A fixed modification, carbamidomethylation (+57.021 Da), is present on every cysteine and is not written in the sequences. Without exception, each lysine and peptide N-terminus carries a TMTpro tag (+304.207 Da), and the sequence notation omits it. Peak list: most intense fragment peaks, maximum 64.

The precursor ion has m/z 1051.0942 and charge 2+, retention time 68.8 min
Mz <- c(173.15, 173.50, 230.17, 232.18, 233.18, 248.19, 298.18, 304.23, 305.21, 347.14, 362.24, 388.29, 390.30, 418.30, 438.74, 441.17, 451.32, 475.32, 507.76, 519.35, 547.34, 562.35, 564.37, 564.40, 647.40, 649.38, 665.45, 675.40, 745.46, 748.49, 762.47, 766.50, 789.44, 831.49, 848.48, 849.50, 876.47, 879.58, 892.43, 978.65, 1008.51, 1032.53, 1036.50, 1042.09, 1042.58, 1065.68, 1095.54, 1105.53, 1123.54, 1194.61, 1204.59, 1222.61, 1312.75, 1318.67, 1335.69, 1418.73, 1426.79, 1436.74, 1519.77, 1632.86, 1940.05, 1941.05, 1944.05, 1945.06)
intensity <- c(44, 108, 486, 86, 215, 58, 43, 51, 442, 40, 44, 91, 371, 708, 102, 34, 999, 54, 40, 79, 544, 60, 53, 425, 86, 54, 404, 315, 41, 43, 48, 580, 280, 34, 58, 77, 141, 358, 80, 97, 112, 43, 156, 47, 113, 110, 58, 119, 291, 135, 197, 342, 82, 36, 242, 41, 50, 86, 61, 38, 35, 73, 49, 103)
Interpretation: LEQNSCSVITTLK 99%
Monoisotopic mass: 2100.1746 Da
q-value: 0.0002
Protein match: WD repeat and FYVE domain-containing protein 1 (Wdfy1, A0A0G2K3L8)
Order not fixed by the main ion series: none
Annotated peaks:
cleaved tag 305.21
internal CSV 347.14
a1+ 390.30
b1+ 418.30
y1+ 451.32
a2+ 519.35
b2+ 547.34
y2+ 564.40
a3+ 647.40
y3+ 665.45
b3+ 675.40
y4-H2O+ 748.49
y4+ 766.50
b4+ 789.44
a5+ 848.48
b5+ 876.47
y5+ 879.58
y6+ 978.65
a6+ 1008.51
b6+ 1036.50
parent-H2O++ 1042.09
parent-NH3++ 1042.58
y7+ 1065.68
a7+ 1095.54
b7-H2O+ 1105.53
b7+ 1123.54
a8+ 1194.61
b8-H2O+ 1204.59
b8+ 1222.61
y9+ 1312.75
b9-NH3+ 1318.67
b9+ 1335.69
b10-H2O+ 1418.73
y10+ 1426.79
b10+ 1436.74
b11-H2O+ 1519.77
b12-H2O+ 1632.86

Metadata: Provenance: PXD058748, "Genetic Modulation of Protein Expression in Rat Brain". The sample material stems from Rattus norvegicus. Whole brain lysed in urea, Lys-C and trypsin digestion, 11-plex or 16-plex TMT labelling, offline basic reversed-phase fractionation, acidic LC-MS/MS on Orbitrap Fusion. Conditions of this sample: material: whole brain. The digestion used trypsin. Data were collected with HCD fragmentation on Orbitrap Fusion.